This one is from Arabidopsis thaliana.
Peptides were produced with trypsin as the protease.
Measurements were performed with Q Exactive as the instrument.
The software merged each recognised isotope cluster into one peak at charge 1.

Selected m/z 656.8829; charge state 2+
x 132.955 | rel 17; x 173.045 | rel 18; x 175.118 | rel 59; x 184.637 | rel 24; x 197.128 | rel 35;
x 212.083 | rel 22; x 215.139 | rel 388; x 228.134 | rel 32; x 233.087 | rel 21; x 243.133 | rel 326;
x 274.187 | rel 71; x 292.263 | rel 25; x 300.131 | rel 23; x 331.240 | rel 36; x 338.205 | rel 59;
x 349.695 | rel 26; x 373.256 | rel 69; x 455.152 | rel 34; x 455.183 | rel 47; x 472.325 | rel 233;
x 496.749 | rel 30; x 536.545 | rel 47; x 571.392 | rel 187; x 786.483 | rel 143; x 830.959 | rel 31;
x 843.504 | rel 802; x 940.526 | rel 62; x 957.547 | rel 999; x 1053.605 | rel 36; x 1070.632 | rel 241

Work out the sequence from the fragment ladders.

Charge 2+ and m/z 656.8829 put the neutral mass of the precursor at 1311.751 Da.

y series read C-terminus first; origin at water plus a proton (19.018):
y1 175.118: +156.100 = R
y2 274.187: +99.069 = V
y3 373.256: +99.069 = V
y4 472.325: +99.069 = V
y5 571.392: +99.067 = V
y7 786.483: +215.091 = a gap that may be N + T, or Q + S (this step gives no order)
y8 843.504: +57.021 = G
y9 957.547: +114.043 = N
y10 1070.632: +113.085 = L/I
From the last y ion up to MH+: 242.13 = a gap that may be E + L/I, or K + N (this step gives no order)

What the steps support is [242.13]LNG[215.091]VVVVR; they leave the rest open. Any L could be I.

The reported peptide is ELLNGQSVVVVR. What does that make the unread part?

EL accounts for the 242.13 gap (calc. 242.127).
QS accounts for the 215.091 gap (calc. 215.091).
Its calculated mass is 1311.751 Da, and the precursor gives 1311.751.

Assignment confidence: confident
Peak annotations: 175.118 y1, 274.187 y2, 373.256 y3, 472.325 y4, 571.392 y5, 786.483 y7, 843.504 y8, 957.547 y9, 1070.632 y10, 243.133 b2, 1053.605 y10-NH3, 338.205 b3-H2O, 215.139 a2, 228.134 int LN, 300.131 int NGQ